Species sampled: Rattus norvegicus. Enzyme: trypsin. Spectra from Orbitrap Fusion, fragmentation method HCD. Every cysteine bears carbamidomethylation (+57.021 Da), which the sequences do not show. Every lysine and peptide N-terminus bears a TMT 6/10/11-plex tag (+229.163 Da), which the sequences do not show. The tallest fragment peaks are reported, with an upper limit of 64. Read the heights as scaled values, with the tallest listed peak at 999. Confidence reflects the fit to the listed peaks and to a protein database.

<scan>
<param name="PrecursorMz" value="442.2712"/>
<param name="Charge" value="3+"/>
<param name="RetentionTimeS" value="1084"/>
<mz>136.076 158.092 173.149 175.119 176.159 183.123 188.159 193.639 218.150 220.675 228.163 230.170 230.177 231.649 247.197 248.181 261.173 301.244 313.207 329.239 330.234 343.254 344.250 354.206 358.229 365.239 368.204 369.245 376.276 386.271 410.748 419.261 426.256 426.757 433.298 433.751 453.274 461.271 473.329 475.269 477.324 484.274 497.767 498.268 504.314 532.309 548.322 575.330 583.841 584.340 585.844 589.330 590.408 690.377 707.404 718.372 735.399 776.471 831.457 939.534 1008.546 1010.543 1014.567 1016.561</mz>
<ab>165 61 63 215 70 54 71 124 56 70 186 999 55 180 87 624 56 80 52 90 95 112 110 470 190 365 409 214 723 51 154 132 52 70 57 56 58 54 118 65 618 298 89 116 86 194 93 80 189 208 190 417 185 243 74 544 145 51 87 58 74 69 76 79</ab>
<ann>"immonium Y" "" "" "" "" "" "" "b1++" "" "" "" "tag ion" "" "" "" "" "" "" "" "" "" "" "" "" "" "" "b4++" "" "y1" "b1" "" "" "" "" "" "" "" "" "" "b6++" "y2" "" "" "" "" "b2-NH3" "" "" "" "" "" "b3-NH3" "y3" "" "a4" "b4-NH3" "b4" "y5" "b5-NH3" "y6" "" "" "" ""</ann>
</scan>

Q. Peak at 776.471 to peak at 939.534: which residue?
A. The match is tyrosine (Y): gap 163.063, residue mass 163.063.

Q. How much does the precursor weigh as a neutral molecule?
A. From (m/z − 1.00728) × 3 we get 1323.792 Da.

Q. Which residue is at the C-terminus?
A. That is lysine (K).

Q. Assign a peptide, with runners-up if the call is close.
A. RYGELTK
Match confidence: 0.99